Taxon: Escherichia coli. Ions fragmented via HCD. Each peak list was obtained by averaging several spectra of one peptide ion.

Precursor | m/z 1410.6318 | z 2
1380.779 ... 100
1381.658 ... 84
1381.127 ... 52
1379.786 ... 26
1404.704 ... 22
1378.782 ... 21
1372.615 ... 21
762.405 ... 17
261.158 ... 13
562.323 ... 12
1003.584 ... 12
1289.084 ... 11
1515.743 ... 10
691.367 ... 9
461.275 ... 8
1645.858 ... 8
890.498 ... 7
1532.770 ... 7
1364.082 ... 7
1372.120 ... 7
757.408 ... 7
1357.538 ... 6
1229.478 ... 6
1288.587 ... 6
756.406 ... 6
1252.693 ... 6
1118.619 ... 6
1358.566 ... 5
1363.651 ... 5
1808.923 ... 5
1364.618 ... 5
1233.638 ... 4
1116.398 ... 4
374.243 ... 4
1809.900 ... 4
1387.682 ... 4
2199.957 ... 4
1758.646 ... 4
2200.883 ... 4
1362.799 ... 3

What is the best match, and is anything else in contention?
1) GQGC[Carbamidomethyl]YASAGGCYLQGNDDLKAETSINK (confident)

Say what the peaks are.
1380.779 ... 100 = unassigned
1381.658 ... 84 = unassigned
1381.127 ... 52 = unassigned
1379.786 ... 26 = unassigned
1404.704 ... 22 = y13
1378.782 ... 21 = unassigned
1372.615 ... 21 = unassigned
762.405 ... 17 = y7
261.158 ... 13 = y2
562.323 ... 12 = y5
1003.584 ... 12 = y9
1289.084 ... 11 = unassigned
1515.743 ... 10 = y14-NH3
691.367 ... 9 = y6
461.275 ... 8 = y4
1645.858 ... 8 = y15
890.498 ... 7 = y8
1532.770 ... 7 = y14
1364.082 ... 7 = unassigned
1372.120 ... 7 = unassigned
757.408 ... 7 = unassigned
1357.538 ... 6 = unassigned
1229.478 ... 6 = unassigned
1288.587 ... 6 = unassigned
756.406 ... 6 = unassigned
1252.693 ... 6 = unassigned
1118.619 ... 6 = y10
1358.566 ... 5 = unassigned
1363.651 ... 5 = unassigned
1808.923 ... 5 = y16
1364.618 ... 5 = unassigned
1233.638 ... 4 = y11
1116.398 ... 4 = unassigned
374.243 ... 4 = y3
1809.900 ... 4 = y16 13C
1387.682 ... 4 = y13-NH3
2199.957 ... 4 = unassigned
1758.646 ... 4 = unassigned
2200.883 ... 4 = unassigned
1362.799 ... 3 = unassigned